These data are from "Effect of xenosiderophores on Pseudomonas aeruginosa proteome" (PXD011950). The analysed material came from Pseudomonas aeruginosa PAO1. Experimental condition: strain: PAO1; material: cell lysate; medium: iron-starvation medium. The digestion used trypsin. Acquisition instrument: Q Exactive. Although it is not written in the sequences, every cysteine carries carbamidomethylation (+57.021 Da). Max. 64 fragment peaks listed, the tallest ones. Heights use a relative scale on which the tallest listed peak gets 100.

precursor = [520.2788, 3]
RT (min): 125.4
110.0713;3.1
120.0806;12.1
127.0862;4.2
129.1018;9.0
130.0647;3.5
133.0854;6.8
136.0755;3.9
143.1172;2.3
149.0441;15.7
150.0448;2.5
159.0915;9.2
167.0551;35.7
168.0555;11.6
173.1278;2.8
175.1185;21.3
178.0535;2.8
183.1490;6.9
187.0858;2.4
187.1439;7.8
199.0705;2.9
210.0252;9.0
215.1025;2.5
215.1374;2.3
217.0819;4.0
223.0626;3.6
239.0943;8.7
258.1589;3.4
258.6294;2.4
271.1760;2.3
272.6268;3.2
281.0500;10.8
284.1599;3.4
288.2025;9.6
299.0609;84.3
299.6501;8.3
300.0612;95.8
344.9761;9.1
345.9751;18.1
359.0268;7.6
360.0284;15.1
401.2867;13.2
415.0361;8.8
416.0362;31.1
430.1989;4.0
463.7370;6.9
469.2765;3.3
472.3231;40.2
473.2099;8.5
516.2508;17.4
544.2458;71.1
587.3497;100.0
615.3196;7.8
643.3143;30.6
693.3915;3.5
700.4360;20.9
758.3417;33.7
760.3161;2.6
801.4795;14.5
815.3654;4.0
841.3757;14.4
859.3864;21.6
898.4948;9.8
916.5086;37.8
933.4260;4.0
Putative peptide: SRDNAVDTLDALLR, probability 99%
Elemental formula: C64H111N21O24
Theoretical neutral mass: 1557.8111 Da
Taxon: Pseudomonas aeruginosa
Precursor neutral mass: 1557.815 Da
Assigned peaks: 175.1185 y1, 187.1439 internal TL-28, 199.0705 internal DT-18, 215.1025 internal VD, 215.1374 internal TL, 217.0819 internal DT, 271.1760 y2-17, 272.6268 b5^2, 288.2025 y2, 401.2867 y3, 430.1989 b8^2, 472.3231 y4, 473.2099 b4, 516.2508 a5, 544.2458 b5, 587.3497 y5, 615.3196 a6, 643.3143 b6, 700.4360 y6, 758.3417 b7, 801.4795 y7, 841.3757 b8-18, 859.3864 b8, 898.4948 y8-18, 916.5086 y8